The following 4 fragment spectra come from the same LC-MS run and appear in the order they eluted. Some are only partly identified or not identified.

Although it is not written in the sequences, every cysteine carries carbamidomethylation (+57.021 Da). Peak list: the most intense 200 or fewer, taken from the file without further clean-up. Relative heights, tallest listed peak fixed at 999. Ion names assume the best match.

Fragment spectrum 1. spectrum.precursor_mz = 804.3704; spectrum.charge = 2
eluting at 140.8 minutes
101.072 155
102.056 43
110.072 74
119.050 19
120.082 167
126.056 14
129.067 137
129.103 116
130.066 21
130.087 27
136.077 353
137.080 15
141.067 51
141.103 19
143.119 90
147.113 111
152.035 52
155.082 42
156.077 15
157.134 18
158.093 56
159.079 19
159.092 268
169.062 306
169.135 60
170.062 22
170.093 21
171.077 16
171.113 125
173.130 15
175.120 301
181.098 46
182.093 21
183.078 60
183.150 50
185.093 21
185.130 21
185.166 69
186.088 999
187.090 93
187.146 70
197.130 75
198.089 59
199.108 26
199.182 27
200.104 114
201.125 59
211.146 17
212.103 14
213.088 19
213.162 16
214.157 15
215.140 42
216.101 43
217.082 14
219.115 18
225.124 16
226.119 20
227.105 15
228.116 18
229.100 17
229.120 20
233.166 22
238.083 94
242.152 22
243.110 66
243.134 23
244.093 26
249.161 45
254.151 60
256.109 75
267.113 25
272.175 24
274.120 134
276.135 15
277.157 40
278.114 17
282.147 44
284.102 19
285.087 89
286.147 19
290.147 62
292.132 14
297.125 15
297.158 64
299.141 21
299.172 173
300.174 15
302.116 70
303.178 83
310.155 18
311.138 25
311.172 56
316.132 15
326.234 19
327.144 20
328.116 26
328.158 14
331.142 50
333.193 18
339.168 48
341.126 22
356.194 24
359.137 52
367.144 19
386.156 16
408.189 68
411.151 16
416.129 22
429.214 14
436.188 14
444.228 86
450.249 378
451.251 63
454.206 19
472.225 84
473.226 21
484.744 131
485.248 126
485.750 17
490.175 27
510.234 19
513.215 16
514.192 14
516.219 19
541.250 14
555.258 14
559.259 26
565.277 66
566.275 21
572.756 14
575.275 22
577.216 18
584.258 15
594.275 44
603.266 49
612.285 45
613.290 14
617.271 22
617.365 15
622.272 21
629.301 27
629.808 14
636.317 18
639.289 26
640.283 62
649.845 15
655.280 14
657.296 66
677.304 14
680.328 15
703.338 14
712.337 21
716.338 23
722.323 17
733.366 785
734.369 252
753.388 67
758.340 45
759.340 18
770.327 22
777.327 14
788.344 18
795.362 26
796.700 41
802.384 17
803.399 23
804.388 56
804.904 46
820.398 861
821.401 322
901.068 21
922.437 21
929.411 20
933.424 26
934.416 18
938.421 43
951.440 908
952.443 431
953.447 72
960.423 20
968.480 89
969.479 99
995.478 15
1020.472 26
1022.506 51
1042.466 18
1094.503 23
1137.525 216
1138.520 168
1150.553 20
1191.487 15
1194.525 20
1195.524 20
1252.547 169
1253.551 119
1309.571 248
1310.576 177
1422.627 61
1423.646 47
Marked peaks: 175.120 y1 | 303.178 y2 | 450.249 y3 | 565.277 y4 | 636.317 y5 | 733.366 y6 | 820.398 y7 | 951.440 y8 | 1137.525 y9 | 1252.547 y10 | 1309.571 y11 | 186.088 b2 | 299.172 b3 | 356.194 b4 | 657.296 b6 | 788.344 b7 | 716.338 y6-17 | 802.384 y7-18 | 933.424 y8-18 | 169.062 b2-17 | 282.147 b3-17 | 339.168 b4-17 | 639.289 b6-18 | 770.327 b7-18 | 158.093 a2 | 795.362 parent-18(2+) | 143.119 internal LG-28 | 171.113 internal LG | 185.093 internal SP | 214.157 internal QL-28 | 242.152 internal QL | 274.120 internal N(deam)W-28 | 276.135 internal FQ | 302.116 internal N(deam)W | 316.132 internal MSP | 359.137 internal GN(deam)W | 472.225 internal LGN(deam)W | 490.175 internal GN(deam)WM | 101.072 Imm-Q | 120.082 Imm-F | 159.092 Imm-W | 187.090 b2 M+1 | 300.174 b3 M+1 | 451.251 y3 M+1 | 473.226 internal LGN(deam)W M+1 | 734.369 y6 M+1 | 821.401 y7 M+1 | 952.443 y8 M+1 | 953.447 y8 M+2 | 1138.520 y9 M+1 | 1253.551 y10 M+1 | 1310.576 y11 M+1
ID: GQLGN(deam)WMSPADFQR
Conf.: 99%
Modified residues: deamidation on N5
Mass error: +4.0 ppm
Share of listed intensity explained: 62%

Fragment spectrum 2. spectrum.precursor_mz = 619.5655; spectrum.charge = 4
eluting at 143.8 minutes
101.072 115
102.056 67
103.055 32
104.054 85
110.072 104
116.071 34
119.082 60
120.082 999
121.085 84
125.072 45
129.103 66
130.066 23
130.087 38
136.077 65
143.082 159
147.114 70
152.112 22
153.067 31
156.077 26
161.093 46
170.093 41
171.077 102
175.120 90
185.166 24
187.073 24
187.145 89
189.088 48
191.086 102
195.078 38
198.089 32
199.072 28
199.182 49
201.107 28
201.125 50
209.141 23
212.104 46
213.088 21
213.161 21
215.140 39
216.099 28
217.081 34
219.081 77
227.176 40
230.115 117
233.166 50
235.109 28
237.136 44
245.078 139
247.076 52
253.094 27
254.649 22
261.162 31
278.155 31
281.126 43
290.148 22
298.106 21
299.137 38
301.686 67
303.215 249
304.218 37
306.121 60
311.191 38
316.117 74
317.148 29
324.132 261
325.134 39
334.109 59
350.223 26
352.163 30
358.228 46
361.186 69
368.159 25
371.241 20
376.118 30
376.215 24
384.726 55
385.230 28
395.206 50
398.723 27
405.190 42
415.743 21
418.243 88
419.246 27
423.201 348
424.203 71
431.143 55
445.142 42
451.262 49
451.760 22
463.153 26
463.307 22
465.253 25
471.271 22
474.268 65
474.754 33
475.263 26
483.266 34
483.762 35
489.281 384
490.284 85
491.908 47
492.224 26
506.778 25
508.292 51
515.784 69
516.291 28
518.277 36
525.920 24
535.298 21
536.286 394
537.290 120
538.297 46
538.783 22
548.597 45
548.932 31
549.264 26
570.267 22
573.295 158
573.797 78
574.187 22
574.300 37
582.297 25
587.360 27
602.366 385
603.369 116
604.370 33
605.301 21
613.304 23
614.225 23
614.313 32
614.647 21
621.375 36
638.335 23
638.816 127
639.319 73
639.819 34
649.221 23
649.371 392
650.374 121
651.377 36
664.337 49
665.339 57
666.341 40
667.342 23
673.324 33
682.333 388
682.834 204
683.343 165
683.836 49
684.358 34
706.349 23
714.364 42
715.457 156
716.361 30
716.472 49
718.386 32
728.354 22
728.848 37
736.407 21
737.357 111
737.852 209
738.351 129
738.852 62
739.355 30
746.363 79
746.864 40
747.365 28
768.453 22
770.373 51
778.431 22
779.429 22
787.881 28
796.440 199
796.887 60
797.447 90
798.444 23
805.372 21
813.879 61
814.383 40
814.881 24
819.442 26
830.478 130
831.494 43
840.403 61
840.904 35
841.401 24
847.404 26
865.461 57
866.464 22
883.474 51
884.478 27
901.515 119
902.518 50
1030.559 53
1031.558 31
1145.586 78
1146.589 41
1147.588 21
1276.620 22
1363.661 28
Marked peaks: 147.114 y1 | 303.215 y2 | 152.112 y2(2+) | 418.243 y3 | 489.281 y4 | 602.366 y5 | 301.686 y5(2+) | 715.457 y6 | 358.228 y6(2+) | 830.478 y7 | 415.743 y7(2+) | 901.515 y8 | 451.262 y8(2+) | 1030.559 y9 | 515.784 y9(2+) | 1145.586 y10 | 573.295 y10(2+) | 1276.620 y11 | 638.816 y11(2+) | 1363.661 y12 | 682.333 y12(2+) | 746.363 y13(2+) | 796.887 y14(2+) | 840.403 y15(2+) | 538.783 y19(4+) | 187.073 b2 | 324.132 b3 | 423.201 b4 | 212.104 b4(2+) | 536.286 b5 | 649.371 b6 | 796.440 b7 | 398.723 b7(2+) | 883.474 b8 | 129.103 y1-18 | 130.087 y1-17 | 471.271 y4-18 | 506.778 y9-18(2+) | 673.324 y12-18(2+) | 737.357 y13-18(2+) | 737.852 y13-17(2+) | 306.121 b3-18 | 405.190 b4-18 | 518.277 b5-18 | 778.431 b7-18 | 865.461 b8-18 | 483.762 b9-18(2+) | 395.206 a4 | 508.292 a5 | 621.375 a6 | 161.093 internal ST-28 | 171.077 internal ST-18 | 185.166 internal VI-28 | 189.088 internal ST | 191.086 internal SM-28 | 198.089 internal QS-18 | 199.182 internal IL-28 | 209.141 internal HV-28 | 213.161 internal VI | 216.099 internal QS | 217.081 internal DE-28 | 219.081 internal SM | 227.176 internal IL | 230.115 internal TQ | 233.166 internal LF-28 | 235.109 internal FS | 237.136 internal HV | 245.078 internal DE | 247.076 internal MD | 253.094 internal DH | 261.162 internal LF | 298.106 internal DEA-18 | 299.137 internal STQ-18 | 316.117 internal DEA | 317.148 internal STQ | 334.109 internal SMD | 350.223 internal HVI | 352.163 internal DHV | 376.118 internal MDE | 431.143 internal DEAD | 463.153 internal SMDE | 463.307 internal HVIL | 101.072 Imm-Q | 102.056 Imm-E | 104.054 Imm-M | 110.072 Imm-H | 120.082 Imm-F | 121.085 Imm-F M+1 | 304.218 y2 M+1 | 325.134 b3 M+1 | 419.246 y3 M+1 | 424.203 b4 M+1 | 451.760 y8(2+) M+1 | 490.284 y4 M+1 | 537.290 b5 M+1 | 538.297 b5 M+2 | 573.797 y10(2+) M+1 | 574.300 y10(2+) M+2 | 603.369 y5 M+1 | 604.370 y5 M+2 | 639.319 y11(2+) M+1 | 639.819 y11(2+) M+2 | 650.374 b6 M+1 | 651.377 b6 M+2 | 682.834 y12(2+) M+1 | 738.351 y13-17(2+) M+1 | 738.852 y13-17(2+) M+2 | 739.355 y13-17(2+) M+3 | 746.864 y13(2+) M+1 | 747.365 y13(2+) M+2 | 797.447 b7 M+1 | 798.444 b7 M+2 | 840.904 y15(2+) M+1 | 841.401 y15(2+) M+2 | 866.464 b8-18 M+1 | 884.478 b8 M+1 | 902.518 y8 M+1 | 1031.558 y9 M+1 | 1146.589 y10 M+1 | 1147.588 y10 M+2
ID: ADHVILFSTQSMDEADILADRK
Conf.: 99%
Modified residues: none
Mass error: +8.8 ppm
Share of listed intensity explained: 77%

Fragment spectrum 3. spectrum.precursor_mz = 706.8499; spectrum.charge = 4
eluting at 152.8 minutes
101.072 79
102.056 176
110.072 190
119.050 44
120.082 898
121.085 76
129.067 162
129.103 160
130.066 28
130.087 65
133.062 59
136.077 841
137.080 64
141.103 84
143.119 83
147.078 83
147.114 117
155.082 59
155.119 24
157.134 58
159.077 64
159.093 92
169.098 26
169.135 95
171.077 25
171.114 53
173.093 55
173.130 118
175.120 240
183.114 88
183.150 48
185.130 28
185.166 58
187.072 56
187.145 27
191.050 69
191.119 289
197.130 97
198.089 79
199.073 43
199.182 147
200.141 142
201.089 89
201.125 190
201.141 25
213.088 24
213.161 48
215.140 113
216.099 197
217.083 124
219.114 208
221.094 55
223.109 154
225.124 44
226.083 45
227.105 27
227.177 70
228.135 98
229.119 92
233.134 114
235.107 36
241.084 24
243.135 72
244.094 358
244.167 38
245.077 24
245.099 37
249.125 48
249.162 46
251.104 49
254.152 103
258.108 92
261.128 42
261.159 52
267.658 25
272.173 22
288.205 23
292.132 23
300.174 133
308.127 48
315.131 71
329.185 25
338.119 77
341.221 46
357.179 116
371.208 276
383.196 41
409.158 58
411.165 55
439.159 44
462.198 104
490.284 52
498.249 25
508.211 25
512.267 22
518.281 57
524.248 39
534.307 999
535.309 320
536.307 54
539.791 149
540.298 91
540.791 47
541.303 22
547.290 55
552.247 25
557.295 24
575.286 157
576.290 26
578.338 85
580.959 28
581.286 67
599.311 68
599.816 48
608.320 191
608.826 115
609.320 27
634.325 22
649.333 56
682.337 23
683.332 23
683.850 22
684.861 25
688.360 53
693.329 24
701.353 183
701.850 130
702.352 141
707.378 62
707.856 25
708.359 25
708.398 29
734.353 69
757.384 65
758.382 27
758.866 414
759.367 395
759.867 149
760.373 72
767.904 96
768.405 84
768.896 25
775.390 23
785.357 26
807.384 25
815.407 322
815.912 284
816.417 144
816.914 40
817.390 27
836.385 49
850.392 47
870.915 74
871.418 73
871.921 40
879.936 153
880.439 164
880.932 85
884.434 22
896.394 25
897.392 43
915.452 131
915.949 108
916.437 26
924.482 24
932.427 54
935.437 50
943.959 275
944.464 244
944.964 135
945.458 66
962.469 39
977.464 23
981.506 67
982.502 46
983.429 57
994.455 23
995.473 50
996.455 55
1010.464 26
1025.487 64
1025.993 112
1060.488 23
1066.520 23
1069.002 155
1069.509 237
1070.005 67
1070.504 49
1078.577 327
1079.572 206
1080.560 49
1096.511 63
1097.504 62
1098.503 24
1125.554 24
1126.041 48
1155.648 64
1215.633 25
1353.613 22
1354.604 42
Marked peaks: 175.120 y1 | 534.307 y4 | 267.658 y4(2+) | 649.333 y5 | 1078.577 y9 | 539.791 y9(2+) | 1215.633 y10 | 608.320 y10(2+) | 701.353 y12(2+) | 758.866 y13(2+) | 815.407 y14(2+) | 879.936 y15(2+) | 915.452 y16(2+) | 943.959 y17(2+) | 1025.487 y18(2+) | 1069.002 y19(2+) | 1125.554 y20(2+) | 219.114 b2 | 462.198 b4 | 575.286 b5 | 688.360 b6 | 1066.520 b10 | 599.311 y10-18(2+) | 870.915 y15-18(2+) | 935.437 y17-17(2+) | 1060.488 y19-17(2+) | 757.384 b7-18 | 191.119 a2 | 547.290 a5 | 129.067 internal GA | 155.082 internal PG | 159.077 internal AN(deam)-28 | 169.135 internal PV-28 | 173.093 internal AE-28 | 173.130 internal LS-28 | 183.114 internal LS-18 | 187.072 internal AN(deam) | 197.130 internal PV | 199.182 internal IL-28 | 201.089 internal AE | 201.125 internal LS | 213.088 internal DP | 215.140 internal EL-28 | 216.099 internal N(deam)Q-28 | 221.094 internal YG | 223.109 internal SY-28 | 225.124 internal EL-18 | 227.177 internal IL | 229.119 internal LD | 243.135 internal EL | 244.094 internal N(deam)Q | 251.104 internal SY | 258.108 internal GAE | 292.132 internal YGA | 308.127 internal SYG | 315.131 internal AN(deam)Q | 357.179 internal N(deam)QI | 439.159 internal DADH | 101.072 Imm-Q | 102.056 Imm-E | 110.072 Imm-H | 120.082 Imm-F | 136.077 Imm-Y | 121.085 Imm-F M+1 | 137.080 Imm-Y M+1 | 245.099 internal N(deam)Q M+1 | 535.309 y4 M+1 | 540.298 y9(2+) M+1 | 576.290 b5 M+1 | 599.816 y10-18(2+) M+1 | 608.826 y10(2+) M+1 | 701.850 y12(2+) M+1 | 702.352 y12(2+) M+2 | 758.382 b7-18 M+1 | 759.367 y13(2+) M+1 | 759.867 y13(2+) M+2 | 760.373 y13(2+) M+3 | 815.912 y14(2+) M+1 | 816.417 y14(2+) M+2 | 816.914 y14(2+) M+3 | 871.418 y15-18(2+) M+1 | 871.921 y15-18(2+) M+2 | 880.439 y15(2+) M+1 | 915.949 y16(2+) M+1 | 944.464 y17(2+) M+1 | 944.964 y17(2+) M+2 | 945.458 y17(2+) M+3 | 1025.993 y18(2+) M+1 | 1069.509 y19(2+) M+1 | 1070.005 y19(2+) M+2 | 1070.504 y19(2+) M+3 | 1079.572 y9 M+1
ID: FAN(deam)QILSYGAELDADHPGFKDPVYR
Conf.: 60%
Next best: FANQ(deam)ILSYGAELDADHPGFKDPVYR (confidence 40%)
The peaks do not settle the modification site.

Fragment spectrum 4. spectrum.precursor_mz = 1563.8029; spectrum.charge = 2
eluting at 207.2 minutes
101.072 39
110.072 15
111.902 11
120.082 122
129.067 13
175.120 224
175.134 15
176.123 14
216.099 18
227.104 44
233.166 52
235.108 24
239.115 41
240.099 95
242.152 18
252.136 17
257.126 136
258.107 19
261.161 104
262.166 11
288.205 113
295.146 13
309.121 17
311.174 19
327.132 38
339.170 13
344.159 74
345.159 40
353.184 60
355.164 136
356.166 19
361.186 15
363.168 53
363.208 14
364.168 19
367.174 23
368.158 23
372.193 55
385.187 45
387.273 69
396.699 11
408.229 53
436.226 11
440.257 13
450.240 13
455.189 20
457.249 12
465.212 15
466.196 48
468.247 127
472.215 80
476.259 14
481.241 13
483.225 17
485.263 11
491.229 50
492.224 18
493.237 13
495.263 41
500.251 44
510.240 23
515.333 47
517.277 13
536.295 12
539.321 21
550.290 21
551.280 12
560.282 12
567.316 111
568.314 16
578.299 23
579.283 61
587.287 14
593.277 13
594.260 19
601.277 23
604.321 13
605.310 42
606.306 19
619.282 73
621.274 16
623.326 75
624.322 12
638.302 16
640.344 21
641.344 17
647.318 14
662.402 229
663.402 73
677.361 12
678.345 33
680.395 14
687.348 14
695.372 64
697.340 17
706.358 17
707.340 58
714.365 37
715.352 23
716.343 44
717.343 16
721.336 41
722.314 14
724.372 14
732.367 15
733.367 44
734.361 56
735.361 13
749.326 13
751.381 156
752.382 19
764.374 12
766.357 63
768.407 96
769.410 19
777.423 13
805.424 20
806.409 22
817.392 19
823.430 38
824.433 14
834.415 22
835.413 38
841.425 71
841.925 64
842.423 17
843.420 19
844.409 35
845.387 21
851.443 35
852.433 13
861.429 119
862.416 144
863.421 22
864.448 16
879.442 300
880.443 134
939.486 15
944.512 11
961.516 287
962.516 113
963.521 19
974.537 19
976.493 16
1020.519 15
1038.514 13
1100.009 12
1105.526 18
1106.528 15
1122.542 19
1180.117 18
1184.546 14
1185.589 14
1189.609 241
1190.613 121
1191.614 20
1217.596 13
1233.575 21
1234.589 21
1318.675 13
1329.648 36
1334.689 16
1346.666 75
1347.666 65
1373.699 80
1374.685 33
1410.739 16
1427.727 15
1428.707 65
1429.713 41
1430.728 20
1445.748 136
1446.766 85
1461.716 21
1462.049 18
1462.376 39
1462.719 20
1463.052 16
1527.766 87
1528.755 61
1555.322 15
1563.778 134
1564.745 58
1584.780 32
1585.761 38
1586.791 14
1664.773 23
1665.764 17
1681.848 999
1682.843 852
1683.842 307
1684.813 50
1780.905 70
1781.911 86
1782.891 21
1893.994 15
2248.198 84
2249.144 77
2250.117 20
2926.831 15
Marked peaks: 175.120 y1 | 288.205 y2 | 387.273 y3 | 515.333 y4 | 662.402 y5 | 777.423 y6 | 961.516 y8 | 1373.699 y12 | 1527.766 y14 | 1584.780 y15 | 1681.848 y16 | 841.425 y16(2+) | 1780.905 y17 | 1893.994 y18 | 261.161 b2 | 408.229 b3 | 495.263 b4 | 623.326 b5 | 751.381 b6 | 879.442 b7 | 976.493 b8 | 1105.526 b9 | 1445.748 b12 | 605.310 b5-18 | 733.367 b6-18 | 734.361 b6-17 | 861.429 b7-18 | 862.416 b7-17 | 1329.648 b11-17 | 1427.727 b12-18 | 233.166 a2 | 851.443 a7 | 216.099 internal SQ | 227.104 internal PE | 235.108 internal FS | 240.099 internal EQ-18 | 242.152 internal QL | 252.136 internal PGP | 257.126 internal QQ | 258.107 internal EQ | 295.146 internal FF | 344.159 internal SQQ | 345.159 internal FSQ-18 | 355.164 internal QPE | 363.168 internal FSQ | 385.187 internal QQQ | 468.247 internal PEQL | 472.215 internal SQQQ | 483.225 internal QQPE | 491.229 internal FSQQ | 510.240 internal FFSQ | 567.316 internal PEQLV | 101.072 Imm-Q | 120.082 Imm-F | 176.123 y1 M+1 | 262.166 b2 M+1 | 356.166 internal QPE M+1 | 364.168 internal FSQ M+1 | 568.314 internal PEQLV M+1 | 663.402 y5 M+1 | 735.361 b6-17 M+1 | 752.382 b6 M+1 | 841.925 y16(2+) M+1 | 842.423 y16(2+) M+2 | 863.421 b7-17 M+1 | 880.443 b7 M+1 | 962.516 y8 M+1 | 963.521 y8 M+2 | 1106.528 b9 M+1 | 1682.843 y16 M+1 | 1683.842 y16 M+2 | 1781.911 y17 M+1
ID: LFFSQQQPEQLVPGPGPAPM(ox)PSDFQVLR
Conf.: 98%
Modified residues: oxidation on M20
Mass error: +8.6 ppm
Share of listed intensity explained: 65%

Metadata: The sample material stems from Homo sapiens. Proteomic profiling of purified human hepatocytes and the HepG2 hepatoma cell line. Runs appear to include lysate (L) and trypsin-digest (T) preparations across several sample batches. Experimental condition: method: Q Exactive, LC-MS/MS. Protease for the digest: trypsin. Which fragmentation method? HCD.